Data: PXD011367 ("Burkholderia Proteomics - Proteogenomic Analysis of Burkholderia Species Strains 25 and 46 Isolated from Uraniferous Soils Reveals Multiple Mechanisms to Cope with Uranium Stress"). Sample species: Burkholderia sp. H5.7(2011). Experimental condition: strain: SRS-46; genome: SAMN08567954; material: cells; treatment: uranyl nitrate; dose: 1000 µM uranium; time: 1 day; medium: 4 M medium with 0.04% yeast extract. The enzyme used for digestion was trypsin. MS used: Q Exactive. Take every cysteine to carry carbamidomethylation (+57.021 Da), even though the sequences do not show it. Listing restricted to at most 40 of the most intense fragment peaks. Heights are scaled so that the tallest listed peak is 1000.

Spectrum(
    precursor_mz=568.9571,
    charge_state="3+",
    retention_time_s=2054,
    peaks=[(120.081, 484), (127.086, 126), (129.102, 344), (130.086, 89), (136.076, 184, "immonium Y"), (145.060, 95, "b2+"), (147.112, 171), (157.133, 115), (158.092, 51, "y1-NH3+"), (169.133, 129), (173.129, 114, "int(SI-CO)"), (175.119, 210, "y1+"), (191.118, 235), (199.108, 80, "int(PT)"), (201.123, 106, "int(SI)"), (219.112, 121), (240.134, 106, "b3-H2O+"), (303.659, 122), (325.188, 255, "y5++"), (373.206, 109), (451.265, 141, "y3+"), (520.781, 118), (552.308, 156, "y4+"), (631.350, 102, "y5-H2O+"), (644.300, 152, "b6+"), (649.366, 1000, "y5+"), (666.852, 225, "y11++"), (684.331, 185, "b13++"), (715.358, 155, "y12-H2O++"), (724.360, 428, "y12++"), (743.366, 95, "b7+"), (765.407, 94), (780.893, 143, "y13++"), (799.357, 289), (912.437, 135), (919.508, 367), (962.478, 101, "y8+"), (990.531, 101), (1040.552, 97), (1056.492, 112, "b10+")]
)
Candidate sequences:
  GSIDDRVPTDPTIYR [high]
PTMs: none; Formula: C73H117N21O26; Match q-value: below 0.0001; Precursor neutral mass: 1703.849 Da; Residues the ladder does not order: G1-S2, D5-R6, P8-D10